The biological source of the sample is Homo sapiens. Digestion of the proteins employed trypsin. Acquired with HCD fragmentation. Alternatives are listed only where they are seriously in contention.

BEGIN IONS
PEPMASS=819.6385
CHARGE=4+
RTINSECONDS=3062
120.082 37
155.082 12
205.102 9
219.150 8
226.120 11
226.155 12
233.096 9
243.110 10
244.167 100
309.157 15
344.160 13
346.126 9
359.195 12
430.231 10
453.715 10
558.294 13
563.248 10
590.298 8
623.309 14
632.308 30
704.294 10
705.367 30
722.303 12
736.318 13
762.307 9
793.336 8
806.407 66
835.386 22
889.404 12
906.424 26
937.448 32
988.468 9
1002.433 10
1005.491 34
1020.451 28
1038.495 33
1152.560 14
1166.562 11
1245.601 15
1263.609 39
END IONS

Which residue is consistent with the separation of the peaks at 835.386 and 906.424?
Observed 71.038, residue mass 71.037, matched to alanine (A).

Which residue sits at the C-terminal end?
The residue is lysine (K).

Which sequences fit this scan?
- ISEEYNVAVFVTNQMTADPGATMTFQADPK 99%

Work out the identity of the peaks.
* 244.167 = y2
* 359.195 = y3
* 430.231 = y4
* 558.294 = y5
* 806.407 = y7
* 937.448 = y8
* 1038.495 = y9
* 1166.562 = y11
* 1263.609 = y12
* 632.308 = y12++
* 736.318 = b6
* 835.386 = b7
* 906.424 = b8
* 1005.491 = b9
* 1152.560 = b10
* 226.155 = y2-H2O
* 1245.601 = y12-H2O
* 623.309 = y12-H2O++
* 889.404 = b8-NH3
* 988.468 = b9-NH3
* 155.082 = internal PG
* 205.102 = internal MT-CO
* 226.120 = internal PGA
* 233.096 = internal MT
* 243.110 = internal NQ
* 344.160 = internal TNQ
* 346.126 = internal SEE
* 120.082 = imm(F)

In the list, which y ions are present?
y2, y3, y4, y5, y7, y8, y9, y11 and y12.